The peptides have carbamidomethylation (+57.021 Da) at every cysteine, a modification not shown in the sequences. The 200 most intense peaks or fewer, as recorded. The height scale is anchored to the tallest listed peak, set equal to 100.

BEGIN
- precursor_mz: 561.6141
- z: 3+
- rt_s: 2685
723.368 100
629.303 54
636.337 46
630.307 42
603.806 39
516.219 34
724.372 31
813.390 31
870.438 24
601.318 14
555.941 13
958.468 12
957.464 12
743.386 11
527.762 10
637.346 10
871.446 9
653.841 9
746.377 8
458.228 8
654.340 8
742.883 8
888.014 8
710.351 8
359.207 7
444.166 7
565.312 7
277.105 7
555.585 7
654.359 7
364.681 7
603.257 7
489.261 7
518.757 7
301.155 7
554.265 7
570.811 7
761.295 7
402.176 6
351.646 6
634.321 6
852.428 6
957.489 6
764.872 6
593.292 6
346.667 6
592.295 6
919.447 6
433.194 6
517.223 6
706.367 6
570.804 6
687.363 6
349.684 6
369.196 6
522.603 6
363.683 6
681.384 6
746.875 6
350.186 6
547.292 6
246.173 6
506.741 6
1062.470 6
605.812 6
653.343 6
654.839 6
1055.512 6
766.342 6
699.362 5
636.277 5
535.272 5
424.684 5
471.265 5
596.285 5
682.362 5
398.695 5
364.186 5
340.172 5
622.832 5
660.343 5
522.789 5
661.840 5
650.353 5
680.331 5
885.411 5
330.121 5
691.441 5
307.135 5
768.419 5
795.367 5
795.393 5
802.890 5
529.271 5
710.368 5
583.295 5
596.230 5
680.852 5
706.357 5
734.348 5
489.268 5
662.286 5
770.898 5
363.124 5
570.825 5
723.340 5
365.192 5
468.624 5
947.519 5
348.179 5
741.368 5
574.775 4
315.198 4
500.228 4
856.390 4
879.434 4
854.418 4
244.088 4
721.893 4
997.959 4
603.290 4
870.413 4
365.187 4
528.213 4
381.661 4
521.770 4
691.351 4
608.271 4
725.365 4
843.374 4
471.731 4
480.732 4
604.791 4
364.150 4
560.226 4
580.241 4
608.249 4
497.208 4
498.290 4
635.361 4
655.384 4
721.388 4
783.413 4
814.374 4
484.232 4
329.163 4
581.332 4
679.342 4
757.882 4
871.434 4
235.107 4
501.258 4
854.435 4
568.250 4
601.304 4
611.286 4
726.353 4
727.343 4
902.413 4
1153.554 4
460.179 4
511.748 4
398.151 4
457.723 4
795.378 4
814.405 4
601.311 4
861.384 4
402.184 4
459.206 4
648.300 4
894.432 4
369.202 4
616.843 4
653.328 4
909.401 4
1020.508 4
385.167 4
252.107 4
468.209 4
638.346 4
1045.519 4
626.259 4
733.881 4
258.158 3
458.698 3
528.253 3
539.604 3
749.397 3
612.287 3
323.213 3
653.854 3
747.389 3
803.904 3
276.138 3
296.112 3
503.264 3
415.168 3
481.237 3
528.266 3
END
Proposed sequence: TYHNLPSFSFENVK, probability 0.99
PTMs: none
Formula: C78H111N19O23
Theoretical neutral mass: 1681.8100 Da
Cleavages seen: 8 of 13
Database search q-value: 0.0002
Source protein: Uncharacterized protein (NEF87_004486, A0ABY6HXW5)
Residues: 628-641
Protein's organism: Candidatus Lokiarchaeum
Measured neutral mass: 1681.820 Da
Peak identities: 489.27 y4, 636.34 y5 +F, 723.37 y6 +S, 870.44 y7 +F, 957.46 y8 +S, 527.76 y9(2+) +P, 402.18 b3 +TYH, 516.22 b4 +N, 629.30 b5 +L, 726.35 b6 +P, 363.68 b6(2+), 813.39 b7 +S, 480.73 b8(2+) +F, 471.27 y4-H2O, 852.43 y7-H2O, 518.76 y9-H2O(2+), 611.29 b5-H2O, 795.37 b7-H2O, 471.73 b8-H2O(2+), 601.31 a5, 555.94 precursor-NH3(3+), 235.11 int(SF), 364.15 int(SFE), 365.19 int(HNL), 364.19 b6(2+)+i, 481.24 b8(2+)+i, 517.22 b4+i, 528.27 y9(2+)+i, 630.31 b5+i, 637.35 y5+i, 638.35 y5+2i, 724.37 y6+i, 871.43 y7+i, 871.45 y7+i, 958.47 y8+i

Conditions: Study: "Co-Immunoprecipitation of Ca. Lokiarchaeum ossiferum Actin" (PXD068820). The sample material stems from Candidatus Lokiarchaeum ossiferum. Conditions of this sample: material: formaldehyde-crosslinked cell lysate; treatment: anti-Lokiactin antibody pull-down; extract: immunoprecipitation, on-bead digest. The proteins underwent trypsin digestion. Instrument used: timsTOF HT.